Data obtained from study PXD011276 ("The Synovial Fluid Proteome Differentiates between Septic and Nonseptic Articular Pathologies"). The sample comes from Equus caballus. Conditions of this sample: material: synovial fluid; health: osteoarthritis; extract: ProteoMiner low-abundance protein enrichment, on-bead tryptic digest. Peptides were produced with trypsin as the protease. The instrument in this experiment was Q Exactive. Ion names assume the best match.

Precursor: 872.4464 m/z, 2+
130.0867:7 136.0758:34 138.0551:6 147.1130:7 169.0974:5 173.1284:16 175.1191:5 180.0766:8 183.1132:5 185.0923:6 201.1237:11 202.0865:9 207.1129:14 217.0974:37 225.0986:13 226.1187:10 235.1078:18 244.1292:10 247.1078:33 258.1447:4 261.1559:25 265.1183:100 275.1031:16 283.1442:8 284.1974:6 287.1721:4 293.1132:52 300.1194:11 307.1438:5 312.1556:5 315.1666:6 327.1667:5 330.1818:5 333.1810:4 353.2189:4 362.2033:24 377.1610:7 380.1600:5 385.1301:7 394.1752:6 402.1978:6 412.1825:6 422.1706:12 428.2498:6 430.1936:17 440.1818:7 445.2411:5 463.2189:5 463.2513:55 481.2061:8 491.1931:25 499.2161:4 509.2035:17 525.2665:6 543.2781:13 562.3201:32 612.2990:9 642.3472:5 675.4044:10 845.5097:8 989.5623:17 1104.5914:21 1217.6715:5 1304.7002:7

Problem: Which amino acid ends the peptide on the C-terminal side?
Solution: It is lysine (K).

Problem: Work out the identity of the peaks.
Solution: 130.0867 (y1-NH3+), 136.0758 (immonium Y), 147.1130 (y1+), 173.1284 (SI-CO internal), 183.1132 (SI-H2O internal), 201.1237 (SI internal), 207.1129 (FS-CO internal), 217.0974 (FS-H2O internal), 235.1078 (FS internal), 244.1292 (y2-NH3+), 258.1447 (SGL internal), 261.1559 (y2+), 265.1183 (a2+), 275.1031 (b2-H2O+), 284.1974 (GLI internal), 293.1132 (b2+), 315.1666 (GSGL internal), 362.2033 (y3+), 412.1825 (a3+), 422.1706 (b3-H2O+), 440.1818 (b3+), 445.2411 (y4-H2O+), 463.2189 (FSID internal), 463.2513 (y4+), 509.2035 (b4-H2O+), 562.3201 (y5+), 675.4044 (y6+), 845.5097 (y8+), 989.5623 (y10+), 1104.5914 (y11+), 1217.6715 (y12+), 1304.7002 (y13+)

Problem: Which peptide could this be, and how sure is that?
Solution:
  EYFSIDGSGLIVTTNK (0.99)

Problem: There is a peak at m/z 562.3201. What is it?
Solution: The identity of the m/z 562.3201 peak is y5+: the last 5 residues (VTTNK), charge 1+.

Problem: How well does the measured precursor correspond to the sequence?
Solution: m/z calculated: 872.4436. Resulting error: +3.2 ppm.